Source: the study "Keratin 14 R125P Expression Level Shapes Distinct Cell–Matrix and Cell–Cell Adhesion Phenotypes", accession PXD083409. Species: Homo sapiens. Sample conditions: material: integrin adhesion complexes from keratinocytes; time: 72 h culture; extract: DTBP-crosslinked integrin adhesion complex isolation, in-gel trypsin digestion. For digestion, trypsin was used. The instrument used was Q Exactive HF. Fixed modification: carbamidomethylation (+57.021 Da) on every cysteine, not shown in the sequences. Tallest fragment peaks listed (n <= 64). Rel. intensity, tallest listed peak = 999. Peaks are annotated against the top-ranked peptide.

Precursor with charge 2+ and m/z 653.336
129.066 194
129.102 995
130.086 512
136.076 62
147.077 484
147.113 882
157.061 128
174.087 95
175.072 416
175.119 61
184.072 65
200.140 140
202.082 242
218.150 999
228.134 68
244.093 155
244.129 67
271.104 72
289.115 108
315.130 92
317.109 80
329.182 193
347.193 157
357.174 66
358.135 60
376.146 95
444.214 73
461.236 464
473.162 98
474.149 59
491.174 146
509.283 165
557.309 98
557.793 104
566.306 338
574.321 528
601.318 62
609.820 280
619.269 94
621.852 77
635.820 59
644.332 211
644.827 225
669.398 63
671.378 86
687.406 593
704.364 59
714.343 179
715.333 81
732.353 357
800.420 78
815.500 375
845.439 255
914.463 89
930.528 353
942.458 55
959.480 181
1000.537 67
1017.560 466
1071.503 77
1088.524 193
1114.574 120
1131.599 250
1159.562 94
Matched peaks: {"y1-H2O": 129.10, "y1-NH3": 130.09, "a2": 147.08, "y1": 147.11, "b2-H2O": 157.06, "int SN-CO": 174.09, "b2": 175.07, "int SN-H2O": 184.07, "y2-H2O": 200.14, "int SN": 202.08, "y2": 218.15, "int LN": 228.13, "int NE": 244.09, "int DK": 244.13, "b3-H2O": 271.10, "b3": 289.12, "int NEA": 315.13, "int NSD": 317.11, "y3-H2O": 329.18, "y3": 347.19, "b4-H2O": 358.14, "b4": 376.15, "y4-NH3": 444.21, "y4": 461.24, "b5-H2O": 473.16, "b5-NH3": 474.15, "b5": 491.17, "y9++": 509.28, "y10-NH3++": 557.79, "y10++": 566.31, "y5": 574.32, "y11++": 609.82, "b6": 619.27, "precursor-H2O++": 644.33, "precursor-NH3++": 644.83, "y6-H2O": 669.40, "y6": 687.41, "a7": 704.36, "b7-H2O": 714.34, "b7-NH3": 715.33, "b7": 732.35, "y7": 815.50, "b8": 845.44, "y8": 930.53, "b9-NH3": 942.46, "b9": 959.48, "y9-NH3": 1000.54, "y9": 1017.56, "b10-NH3": 1071.50, "b10": 1088.52, "y10-NH3": 1114.57, "y10": 1131.60, "b11": 1159.56}
Candidate peptides: {"SSNSDKLLNEAK": 0.99}
PTMs: none; Chemical formula: C53H92N16O22; Share of listed intensity explained: 93%; Bonds covered: 11 of 11; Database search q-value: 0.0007; Protein: Laminin subunit alpha-3 (LAMA3, Q16787); Specificity: one end was not made by the enzyme; Order not fixed by the main ion series: none